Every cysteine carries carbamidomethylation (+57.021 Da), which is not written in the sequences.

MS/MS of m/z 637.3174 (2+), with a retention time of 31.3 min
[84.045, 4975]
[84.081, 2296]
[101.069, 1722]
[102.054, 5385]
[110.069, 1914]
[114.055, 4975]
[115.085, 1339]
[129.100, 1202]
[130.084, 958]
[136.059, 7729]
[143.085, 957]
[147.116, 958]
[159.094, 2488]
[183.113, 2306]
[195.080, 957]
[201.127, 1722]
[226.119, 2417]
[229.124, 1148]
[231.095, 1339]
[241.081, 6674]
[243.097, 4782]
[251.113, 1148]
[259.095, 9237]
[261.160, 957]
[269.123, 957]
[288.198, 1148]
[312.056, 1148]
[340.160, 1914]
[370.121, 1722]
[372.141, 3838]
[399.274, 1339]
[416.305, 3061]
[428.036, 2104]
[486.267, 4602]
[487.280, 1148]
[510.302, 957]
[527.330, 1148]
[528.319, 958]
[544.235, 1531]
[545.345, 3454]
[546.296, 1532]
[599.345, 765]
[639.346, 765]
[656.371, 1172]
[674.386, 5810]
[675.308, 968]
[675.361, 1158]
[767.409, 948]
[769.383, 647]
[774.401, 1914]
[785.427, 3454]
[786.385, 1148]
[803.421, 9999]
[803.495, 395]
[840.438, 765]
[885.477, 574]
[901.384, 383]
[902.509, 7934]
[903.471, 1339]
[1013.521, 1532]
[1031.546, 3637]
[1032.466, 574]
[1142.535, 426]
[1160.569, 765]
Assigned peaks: 147.116 [y1] | 903.471 [y8] | 1031.546 [y9] | 1160.569 [y10] | 114.055 [b1] | 243.097 [b2] | 769.383 [b7] | 129.100 [y1-18] | 130.084 [y1-17] | 544.235 [y5-18] | 1013.521 [y9-18] | 1142.535 [y10-18] | 84.045 [E-18 immonium] | 84.081 [K-17 immonium] | 102.054 [E immonium] | 159.094 [W immonium]
ID: [+42.0106]-AEKARNGDWGK - medium, 80%; ETWQELPQNK via the M+1 peak - very low, 10%

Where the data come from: Peptides were produced with trypsin as the protease.